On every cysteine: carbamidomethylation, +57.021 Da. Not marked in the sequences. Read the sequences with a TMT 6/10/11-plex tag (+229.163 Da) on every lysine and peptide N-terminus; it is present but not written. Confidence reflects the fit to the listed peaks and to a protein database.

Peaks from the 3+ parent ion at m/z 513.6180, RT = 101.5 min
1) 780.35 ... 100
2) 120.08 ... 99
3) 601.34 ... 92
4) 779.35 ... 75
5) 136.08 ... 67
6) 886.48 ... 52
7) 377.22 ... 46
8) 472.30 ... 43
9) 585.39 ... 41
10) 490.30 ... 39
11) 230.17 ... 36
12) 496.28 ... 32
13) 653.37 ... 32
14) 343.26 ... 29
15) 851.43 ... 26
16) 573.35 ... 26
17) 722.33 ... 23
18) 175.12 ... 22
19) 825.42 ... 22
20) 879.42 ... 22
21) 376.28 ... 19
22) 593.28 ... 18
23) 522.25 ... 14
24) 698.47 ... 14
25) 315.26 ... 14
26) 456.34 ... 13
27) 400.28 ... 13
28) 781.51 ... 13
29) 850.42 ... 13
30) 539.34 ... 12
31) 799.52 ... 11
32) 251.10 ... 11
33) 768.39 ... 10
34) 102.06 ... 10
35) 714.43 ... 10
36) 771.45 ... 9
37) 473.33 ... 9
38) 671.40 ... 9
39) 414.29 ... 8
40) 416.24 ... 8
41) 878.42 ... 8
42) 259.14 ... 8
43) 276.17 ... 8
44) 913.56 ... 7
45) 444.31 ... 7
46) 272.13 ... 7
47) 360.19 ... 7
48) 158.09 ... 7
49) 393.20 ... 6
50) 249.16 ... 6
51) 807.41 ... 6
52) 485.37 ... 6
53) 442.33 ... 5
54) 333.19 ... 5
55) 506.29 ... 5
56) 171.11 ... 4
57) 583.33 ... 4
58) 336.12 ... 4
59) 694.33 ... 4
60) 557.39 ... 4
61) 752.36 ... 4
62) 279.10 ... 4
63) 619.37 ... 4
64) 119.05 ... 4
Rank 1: LEELGDYLTTR (99%)
Modified residues: only the fixed ones | Mass error: +8.5 ppm | Intensity explained: 49% | Cleavages seen: 10 of 10 | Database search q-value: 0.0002 | Source protein: 3-dehydroquinate synthase (aroB, B8FQ90) | Position in protein: 22-32
Interpreted peaks: 102.06 (E immonium), 136.08 (Y immonium), 158.09 (y1-NH3), 171.11 (internal LG), 175.12 (y1), 230.17 (whole tag), 251.10 (internal DY-CO), 259.14 (y2-NH3), 276.17 (y2), 279.10 (internal DY), 315.26 (a1), 336.12 (internal GDY), 343.26 (b1), 360.19 (y3-NH3), 377.22 (y3), 444.31 (a2), 472.30 (b2), 490.30 (y4), 573.35 (a3), 583.33 (b3-H2O), 601.34 (b3), 653.37 (y5), 714.43 (b4), 768.39 (y6), 771.45 (b5), 807.41 (y7-H2O), 825.42 (y7), 886.48 (b6)

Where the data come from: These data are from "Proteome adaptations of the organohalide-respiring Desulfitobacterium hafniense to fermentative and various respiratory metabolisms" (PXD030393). The sample derives from Desulfitobacterium hafniense DCB-2. enzyme=trypsin. Acquisition: HCD on Orbitrap Fusion Lumos.